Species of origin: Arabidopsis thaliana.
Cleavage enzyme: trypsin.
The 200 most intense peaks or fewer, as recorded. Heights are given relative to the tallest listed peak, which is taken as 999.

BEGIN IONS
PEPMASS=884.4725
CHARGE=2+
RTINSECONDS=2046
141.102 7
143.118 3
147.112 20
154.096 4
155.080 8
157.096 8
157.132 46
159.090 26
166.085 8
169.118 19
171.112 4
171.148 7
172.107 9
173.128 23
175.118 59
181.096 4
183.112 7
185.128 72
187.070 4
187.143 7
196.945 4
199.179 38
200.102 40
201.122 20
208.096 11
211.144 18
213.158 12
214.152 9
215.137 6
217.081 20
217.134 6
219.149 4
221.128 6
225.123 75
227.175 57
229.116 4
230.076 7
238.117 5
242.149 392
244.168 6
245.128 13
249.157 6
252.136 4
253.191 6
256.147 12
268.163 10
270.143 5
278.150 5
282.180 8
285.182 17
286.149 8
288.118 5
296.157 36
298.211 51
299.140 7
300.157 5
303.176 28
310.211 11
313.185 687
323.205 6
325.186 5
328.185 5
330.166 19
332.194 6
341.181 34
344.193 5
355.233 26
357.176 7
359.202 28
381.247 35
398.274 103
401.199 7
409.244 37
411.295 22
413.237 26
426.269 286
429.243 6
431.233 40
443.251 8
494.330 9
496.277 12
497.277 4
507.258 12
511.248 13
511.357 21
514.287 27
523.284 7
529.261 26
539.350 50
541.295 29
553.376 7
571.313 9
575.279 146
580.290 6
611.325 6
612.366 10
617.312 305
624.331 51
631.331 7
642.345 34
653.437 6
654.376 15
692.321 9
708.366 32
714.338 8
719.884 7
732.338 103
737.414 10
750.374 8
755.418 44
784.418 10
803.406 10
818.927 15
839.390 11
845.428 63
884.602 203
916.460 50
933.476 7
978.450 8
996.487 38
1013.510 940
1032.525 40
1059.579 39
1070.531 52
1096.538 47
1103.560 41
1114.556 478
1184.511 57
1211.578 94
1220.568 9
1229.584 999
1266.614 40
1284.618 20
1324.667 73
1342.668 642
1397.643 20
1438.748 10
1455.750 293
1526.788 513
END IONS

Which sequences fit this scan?
IQALIDTPALDWQQR
ID confidence: confident

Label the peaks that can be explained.
- 157.132: int(AL-CO)
- 159.090: imm. W
- 172.107: int(QA-CO)
- 175.118: y1
- 185.128: int(AL)
- 199.179: int(LI-CO)
- 200.102: int(QA)
- 201.122: int(ID-CO)
- 214.152: a2
- 217.081: int(DT)
- 225.123: b2-NH3
- 227.175: int(LI)
- 229.116: int(ID)
- 242.149: b2
- 270.143: int(TPA)
- 282.180: int(PAL)
- 286.149: y2-NH3
- 296.157: b3-NH3
- 298.211: int(ALI)
- 303.176: y2
- 313.185: b3
- 330.166: int(IDT)
- 398.274: a4
- 409.244: b4-NH3
- 413.237: int(ALID)
- 426.269: b4
- 431.233: y3
- 443.251: int(LIDT)
- 507.258: y8++
- 511.357: a5
- 539.350: b5
- 617.312: y4
- 654.376: b6
- 732.338: y5
- 737.414: b7-H2O
- 818.927: y14-H2O++
- 845.428: y6
- 916.460: y7
- 996.487: y8-NH3
- 1013.510: y8
- 1096.538: y9-H2O
- 1114.556: y9
- 1211.578: y10-H2O
- 1229.584: y10
- 1324.667: y11-H2O
- 1342.668: y11
- 1455.750: y12
- 1526.788: y13

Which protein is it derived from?
E3 ubiquitin ligase PQT3-like (At5g47430, B9DFV2), residues 158 to 172 (other genes whose proteins hold it: 5).

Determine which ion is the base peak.
That's y10 at m/z 1229.584, in other words the last 10 residues (DTPALDWQQR), charge 1+.

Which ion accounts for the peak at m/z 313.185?
m/z 313.185 is assigned as b3, that is, the first 3 residues (IQA), charge 1+.

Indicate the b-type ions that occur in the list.
b2, b3, b4, b5 and b6.